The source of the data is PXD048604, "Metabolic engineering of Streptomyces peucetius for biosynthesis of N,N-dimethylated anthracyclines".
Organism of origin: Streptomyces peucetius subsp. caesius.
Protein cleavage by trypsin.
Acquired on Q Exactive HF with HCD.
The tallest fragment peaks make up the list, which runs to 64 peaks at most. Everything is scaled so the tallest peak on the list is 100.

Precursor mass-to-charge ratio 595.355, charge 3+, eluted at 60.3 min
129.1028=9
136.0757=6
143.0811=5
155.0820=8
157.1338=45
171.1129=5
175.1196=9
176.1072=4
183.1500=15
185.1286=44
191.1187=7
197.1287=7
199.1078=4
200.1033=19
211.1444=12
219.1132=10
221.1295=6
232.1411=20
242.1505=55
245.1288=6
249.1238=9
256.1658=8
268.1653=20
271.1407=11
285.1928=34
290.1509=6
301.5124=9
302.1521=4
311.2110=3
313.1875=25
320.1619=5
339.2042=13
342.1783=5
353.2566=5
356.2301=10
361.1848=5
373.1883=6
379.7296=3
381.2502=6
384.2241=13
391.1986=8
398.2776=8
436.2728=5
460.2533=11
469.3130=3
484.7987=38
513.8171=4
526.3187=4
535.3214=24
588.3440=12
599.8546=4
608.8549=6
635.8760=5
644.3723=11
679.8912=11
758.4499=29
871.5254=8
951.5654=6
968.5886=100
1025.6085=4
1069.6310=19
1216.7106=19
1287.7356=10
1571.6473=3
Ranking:
#1 LAGALAAFTPLGLKVEGR (prob. 0.99)
Chemical formula: C82H138N22O22 | Bond coverage: 15 of 17 | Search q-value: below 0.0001 | Neutral mass: 1783.043 Da
Fragment matches: 175.1196 y1 +R, 232.1411 y2 +G, 361.1848 y3 +E, 460.2533 y4 +V, 588.3440 y5 +K, 758.4499 y7 +GL, 379.7296 y7²⁺, 871.5254 y8 +L, 436.2728 y8²⁺, 968.5886 y9 +P, 484.7987 y9²⁺, 1069.6310 y10 +T, 535.3214 y10²⁺, 1216.7106 y11 +F, 608.8549 y11²⁺, 1287.7356 y12 +A, 644.3723 y12²⁺, 679.8912 y13²⁺ +A, 185.1286 b2 +LA, 242.1505 b3 +G, 313.1875 b4 +A, 951.5654 y9-NH3, 526.3187 y10-H2O²⁺, 599.8546 y11-H2O²⁺, 157.1338 a2, 285.1928 a4, 143.0811 AA internal, 171.1129 LG internal, 183.1500 PL-CO internal, 191.1187 AF-CO internal, 199.1078 TP internal, 200.1033 AGA internal, 211.1444 PL internal, 219.1132 AF internal, 221.1295 FT-CO internal, 249.1238 FT internal, 256.1658 ALA internal, 268.1653 PLG internal, 290.1509 AAF internal, 302.1521 AFT-H2O internal, 320.1619 AFT internal, 381.2502 PLGL internal, 391.1986 AAFT internal, 398.2776 GLKV internal